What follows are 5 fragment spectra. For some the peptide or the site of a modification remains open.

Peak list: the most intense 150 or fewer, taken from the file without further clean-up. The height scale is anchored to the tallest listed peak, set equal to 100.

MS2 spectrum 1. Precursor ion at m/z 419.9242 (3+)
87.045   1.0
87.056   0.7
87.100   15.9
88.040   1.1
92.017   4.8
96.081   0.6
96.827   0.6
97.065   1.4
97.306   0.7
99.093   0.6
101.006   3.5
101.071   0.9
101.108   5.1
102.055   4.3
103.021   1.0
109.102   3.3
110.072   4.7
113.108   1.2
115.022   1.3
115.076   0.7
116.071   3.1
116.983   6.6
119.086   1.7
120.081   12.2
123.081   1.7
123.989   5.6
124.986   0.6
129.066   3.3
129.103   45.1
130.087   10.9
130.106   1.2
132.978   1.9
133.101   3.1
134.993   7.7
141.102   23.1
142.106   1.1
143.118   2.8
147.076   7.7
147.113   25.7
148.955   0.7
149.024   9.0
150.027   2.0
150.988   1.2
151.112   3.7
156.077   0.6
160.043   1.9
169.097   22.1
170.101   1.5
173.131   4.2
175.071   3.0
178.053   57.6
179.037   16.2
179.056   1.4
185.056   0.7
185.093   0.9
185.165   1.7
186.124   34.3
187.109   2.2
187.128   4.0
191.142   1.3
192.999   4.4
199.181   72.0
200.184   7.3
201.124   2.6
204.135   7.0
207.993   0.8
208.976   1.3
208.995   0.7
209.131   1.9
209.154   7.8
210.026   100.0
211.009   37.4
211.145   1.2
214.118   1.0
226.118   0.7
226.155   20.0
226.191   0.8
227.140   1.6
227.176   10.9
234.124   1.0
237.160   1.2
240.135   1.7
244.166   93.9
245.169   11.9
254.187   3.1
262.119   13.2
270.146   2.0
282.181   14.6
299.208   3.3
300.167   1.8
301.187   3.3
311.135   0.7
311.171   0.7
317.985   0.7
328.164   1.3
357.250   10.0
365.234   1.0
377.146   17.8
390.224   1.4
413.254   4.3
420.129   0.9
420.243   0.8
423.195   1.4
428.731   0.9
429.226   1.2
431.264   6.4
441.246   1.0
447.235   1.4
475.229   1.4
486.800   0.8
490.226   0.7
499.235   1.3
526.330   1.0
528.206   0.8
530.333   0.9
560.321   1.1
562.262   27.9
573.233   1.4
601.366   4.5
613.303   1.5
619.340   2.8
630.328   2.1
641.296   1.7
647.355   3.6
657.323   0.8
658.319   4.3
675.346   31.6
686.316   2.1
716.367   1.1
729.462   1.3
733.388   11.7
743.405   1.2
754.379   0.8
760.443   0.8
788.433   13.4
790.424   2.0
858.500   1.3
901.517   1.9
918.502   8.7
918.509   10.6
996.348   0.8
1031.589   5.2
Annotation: 147.113 [y1], 244.166 [y2], 357.250 [y3], 619.340 [y5], 733.388 [y6], 918.502 [y7], 1031.589 [y8], 227.176 [b2], 901.517 [b7], 129.103 [y1-H2O], 130.087 [y1-NH3], 226.155 [y2-H2O], 227.140 [y2-NH3], 716.367 [y6-NH3], 254.187 [b4-H2O^2], 199.181 [a2], 377.146 [int(NFD)], 413.254 [int(IK(cam)N)], 447.235 [int(K(cam)NF)], 490.226 [int(NFDI)], 560.321 [int(IK(cam)NF)], 562.262 [int(K(cam)NFD)], 87.056 [immonium N], 88.040 [immonium D], 101.108 [immonium K], 120.081 [immonium F], 130.106 [y1-H2O isotope], 200.184 [a2 isotope], 245.169 [y2 isotope]
Suggested sequence: IIIK(cam)NFDIPK
Assignment confidence: 75%
Observed mass: 1256.751 Da

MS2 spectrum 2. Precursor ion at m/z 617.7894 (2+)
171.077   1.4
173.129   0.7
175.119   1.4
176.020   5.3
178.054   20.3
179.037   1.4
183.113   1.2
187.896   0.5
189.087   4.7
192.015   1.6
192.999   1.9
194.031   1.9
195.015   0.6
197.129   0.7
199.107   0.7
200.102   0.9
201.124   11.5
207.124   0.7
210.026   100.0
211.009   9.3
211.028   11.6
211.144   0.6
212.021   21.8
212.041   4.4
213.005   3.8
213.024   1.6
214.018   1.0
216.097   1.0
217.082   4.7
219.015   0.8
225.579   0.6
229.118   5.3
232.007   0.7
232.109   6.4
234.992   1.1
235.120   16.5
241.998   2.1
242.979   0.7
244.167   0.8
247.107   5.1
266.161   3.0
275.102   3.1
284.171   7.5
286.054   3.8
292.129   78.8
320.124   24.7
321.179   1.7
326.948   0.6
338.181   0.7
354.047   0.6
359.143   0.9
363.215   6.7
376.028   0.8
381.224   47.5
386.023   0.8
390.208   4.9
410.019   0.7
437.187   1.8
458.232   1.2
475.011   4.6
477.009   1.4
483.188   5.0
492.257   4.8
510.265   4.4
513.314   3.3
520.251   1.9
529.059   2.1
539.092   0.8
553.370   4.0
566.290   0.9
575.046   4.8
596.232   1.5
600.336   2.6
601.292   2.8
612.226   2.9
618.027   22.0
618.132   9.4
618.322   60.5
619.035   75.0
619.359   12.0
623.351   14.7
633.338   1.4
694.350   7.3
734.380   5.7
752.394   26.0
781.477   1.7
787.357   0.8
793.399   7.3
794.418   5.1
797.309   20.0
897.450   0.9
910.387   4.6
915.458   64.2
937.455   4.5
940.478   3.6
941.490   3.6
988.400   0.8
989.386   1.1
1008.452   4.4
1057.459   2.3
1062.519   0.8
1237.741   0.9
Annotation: 284.171 [y2], 381.224 [y3], 510.265 [y4], 623.351 [y5], 752.394 [y6], 915.458 [y7], 458.232 [y7^2], 1062.519 [y8], 320.124 [b2], 483.188 [b3], 612.226 [b4], 266.161 [y2-H2O], 363.215 [y3-H2O], 492.257 [y4-H2O], 734.380 [y6-H2O], 897.450 [y7-H2O], 292.129 [a2], 207.124 [int(PH-CO)], 235.120 [int(PH)]
Suggested sequence: (cam)-DFYELEPHK
Assignment confidence: 60%
Not ruled out: D(cam)FYELEPHK [10%]
Observed mass: 1233.564 Da

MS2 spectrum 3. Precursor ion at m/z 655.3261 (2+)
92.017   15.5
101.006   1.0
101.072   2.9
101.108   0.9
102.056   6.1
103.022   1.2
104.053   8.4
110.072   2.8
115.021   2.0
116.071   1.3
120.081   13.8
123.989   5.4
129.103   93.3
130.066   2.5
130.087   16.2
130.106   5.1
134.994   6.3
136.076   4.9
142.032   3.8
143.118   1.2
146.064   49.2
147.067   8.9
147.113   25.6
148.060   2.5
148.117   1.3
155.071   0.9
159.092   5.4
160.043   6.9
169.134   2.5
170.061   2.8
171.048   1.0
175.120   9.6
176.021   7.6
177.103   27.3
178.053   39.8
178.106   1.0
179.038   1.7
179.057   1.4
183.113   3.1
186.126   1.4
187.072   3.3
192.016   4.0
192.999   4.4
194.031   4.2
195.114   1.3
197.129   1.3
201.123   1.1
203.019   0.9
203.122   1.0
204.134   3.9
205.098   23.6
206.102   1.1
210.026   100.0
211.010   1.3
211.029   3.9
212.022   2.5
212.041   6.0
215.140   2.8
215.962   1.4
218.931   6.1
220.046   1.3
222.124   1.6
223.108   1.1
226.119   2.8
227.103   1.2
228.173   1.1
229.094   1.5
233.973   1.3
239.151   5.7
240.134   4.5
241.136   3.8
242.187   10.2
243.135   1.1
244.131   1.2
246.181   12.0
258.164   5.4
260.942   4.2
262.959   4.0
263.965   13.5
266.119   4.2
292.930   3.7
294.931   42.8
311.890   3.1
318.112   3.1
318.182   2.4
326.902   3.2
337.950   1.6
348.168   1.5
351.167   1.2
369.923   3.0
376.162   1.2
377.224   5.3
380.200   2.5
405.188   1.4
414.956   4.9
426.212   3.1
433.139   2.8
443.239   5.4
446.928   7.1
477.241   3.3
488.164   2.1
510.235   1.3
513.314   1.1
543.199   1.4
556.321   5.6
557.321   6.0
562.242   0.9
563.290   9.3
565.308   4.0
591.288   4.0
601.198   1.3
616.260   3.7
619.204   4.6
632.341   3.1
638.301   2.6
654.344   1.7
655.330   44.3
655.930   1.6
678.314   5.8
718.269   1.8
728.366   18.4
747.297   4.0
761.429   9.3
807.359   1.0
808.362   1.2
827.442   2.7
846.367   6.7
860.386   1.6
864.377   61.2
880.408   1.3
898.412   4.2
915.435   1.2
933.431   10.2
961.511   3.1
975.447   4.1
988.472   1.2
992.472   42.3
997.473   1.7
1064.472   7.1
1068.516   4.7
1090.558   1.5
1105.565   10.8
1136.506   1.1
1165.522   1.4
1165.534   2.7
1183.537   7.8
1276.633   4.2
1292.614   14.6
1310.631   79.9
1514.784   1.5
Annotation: 147.113 [y1], 246.181 [y2], 377.224 [y3], 563.290 [y5], 678.314 [y6], 807.359 [y7], 864.377 [y8], 992.472 [y9], 1105.565 [y10], 205.098 [b2], 318.182 [b3], 632.341 [b6], 933.431 [b9], 1064.472 [b10], 129.103 [y1-H2O], 130.087 [y1-NH3], 228.173 [y2-H2O], 846.367 [y8-H2O], 975.447 [y9-NH3], 177.103 [a2], 655.330 [p^2], 318.112 [int(GEM)], 433.139 [int(DGEM)], 101.108 [immonium K], 102.056 [immonium E], 104.053 [immonium M], 120.081 [immonium F], 130.106 [y1-H2O isotope], 148.117 [y1 isotope], 178.106 [a2 isotope], 206.102 [b2 isotope]
Suggested sequence: GFLKGEDGEMVK
Assignment confidence: 99%
Molecular formula: C57H92N14O19S
Precursor mass error: -0.6 ppm
Share of listed intensity explained: 39%
Cleavages seen: 9 of 11
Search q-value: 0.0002
Observed mass: 1308.638 Da

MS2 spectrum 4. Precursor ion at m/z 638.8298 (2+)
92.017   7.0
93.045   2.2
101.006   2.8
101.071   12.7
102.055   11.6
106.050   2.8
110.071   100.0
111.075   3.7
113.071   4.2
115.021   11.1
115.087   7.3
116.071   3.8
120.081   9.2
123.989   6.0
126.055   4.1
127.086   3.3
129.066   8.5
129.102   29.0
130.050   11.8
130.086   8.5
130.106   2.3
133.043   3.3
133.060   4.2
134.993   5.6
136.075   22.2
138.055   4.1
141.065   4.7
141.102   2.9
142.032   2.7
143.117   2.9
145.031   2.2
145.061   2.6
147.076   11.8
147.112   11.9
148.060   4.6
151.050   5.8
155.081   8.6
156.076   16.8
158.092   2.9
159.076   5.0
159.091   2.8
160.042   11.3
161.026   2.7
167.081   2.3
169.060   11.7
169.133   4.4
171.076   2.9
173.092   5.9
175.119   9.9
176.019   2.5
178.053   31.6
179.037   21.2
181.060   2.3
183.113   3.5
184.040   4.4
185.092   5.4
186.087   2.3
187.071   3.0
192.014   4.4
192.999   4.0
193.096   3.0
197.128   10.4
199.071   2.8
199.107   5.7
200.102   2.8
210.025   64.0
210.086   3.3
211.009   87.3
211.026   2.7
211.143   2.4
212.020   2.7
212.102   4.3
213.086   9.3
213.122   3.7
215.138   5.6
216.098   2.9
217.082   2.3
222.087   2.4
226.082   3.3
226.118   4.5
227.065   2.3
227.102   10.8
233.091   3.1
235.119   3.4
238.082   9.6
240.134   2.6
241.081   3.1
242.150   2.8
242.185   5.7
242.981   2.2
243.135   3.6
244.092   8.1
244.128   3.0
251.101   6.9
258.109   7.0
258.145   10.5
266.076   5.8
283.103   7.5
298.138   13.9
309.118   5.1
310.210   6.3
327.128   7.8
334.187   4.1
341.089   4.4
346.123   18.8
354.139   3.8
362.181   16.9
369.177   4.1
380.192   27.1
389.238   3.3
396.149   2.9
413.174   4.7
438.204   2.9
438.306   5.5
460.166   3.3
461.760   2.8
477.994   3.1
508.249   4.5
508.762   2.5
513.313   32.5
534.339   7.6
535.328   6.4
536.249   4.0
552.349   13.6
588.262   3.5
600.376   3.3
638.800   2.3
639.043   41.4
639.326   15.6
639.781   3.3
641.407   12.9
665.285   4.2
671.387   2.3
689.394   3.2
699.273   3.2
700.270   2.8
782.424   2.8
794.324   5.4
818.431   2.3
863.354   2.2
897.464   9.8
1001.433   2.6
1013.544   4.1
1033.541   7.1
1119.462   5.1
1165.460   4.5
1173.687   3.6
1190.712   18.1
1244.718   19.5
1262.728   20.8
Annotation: none made
Suggested sequence: unknown
Observed mass: 1275.645 Da

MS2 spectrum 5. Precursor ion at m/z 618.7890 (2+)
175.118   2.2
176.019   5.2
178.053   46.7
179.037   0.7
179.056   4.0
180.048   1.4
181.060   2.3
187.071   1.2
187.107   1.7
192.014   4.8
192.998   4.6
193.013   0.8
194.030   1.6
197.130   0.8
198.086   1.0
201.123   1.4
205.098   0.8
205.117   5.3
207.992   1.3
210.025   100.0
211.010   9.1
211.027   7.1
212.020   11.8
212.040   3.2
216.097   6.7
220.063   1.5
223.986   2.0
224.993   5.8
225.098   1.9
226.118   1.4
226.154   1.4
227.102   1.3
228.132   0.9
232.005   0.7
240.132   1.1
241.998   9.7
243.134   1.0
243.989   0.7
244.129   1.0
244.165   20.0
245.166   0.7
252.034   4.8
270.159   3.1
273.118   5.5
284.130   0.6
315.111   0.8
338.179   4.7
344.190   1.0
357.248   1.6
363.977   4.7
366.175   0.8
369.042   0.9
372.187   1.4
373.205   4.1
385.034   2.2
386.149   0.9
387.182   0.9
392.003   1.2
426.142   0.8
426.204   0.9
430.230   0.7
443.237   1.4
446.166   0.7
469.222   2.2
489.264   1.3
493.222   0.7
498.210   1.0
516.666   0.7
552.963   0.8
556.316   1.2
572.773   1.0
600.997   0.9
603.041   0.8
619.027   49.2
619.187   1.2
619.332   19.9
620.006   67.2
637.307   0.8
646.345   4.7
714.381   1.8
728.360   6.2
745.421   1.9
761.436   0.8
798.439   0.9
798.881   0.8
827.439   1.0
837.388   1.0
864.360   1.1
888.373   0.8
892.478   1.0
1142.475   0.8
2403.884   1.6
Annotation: 205.117 [y2], 373.205 [y4], 430.230 [y5], 216.097 [b2], 273.118 [b3], 372.187 [b4], 864.360 [b8], 187.107 [y2-H2O], 198.086 [b2-H2O], 344.190 [a4]
Suggested sequence: SQGVFQC(cam)GPASV
Assignment confidence: 75%
Observed mass: 1235.563 Da

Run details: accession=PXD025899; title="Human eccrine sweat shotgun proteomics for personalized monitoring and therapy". The sample was prepared from Homo sapiens. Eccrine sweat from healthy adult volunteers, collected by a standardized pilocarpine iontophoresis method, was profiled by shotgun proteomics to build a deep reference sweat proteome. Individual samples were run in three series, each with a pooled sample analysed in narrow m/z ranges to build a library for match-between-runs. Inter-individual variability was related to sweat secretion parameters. The digestion used trypsin. Recorded on Q Exactive Plus. Fragment peaks have been charge-reduced to 1+ wherever their charge could be determined.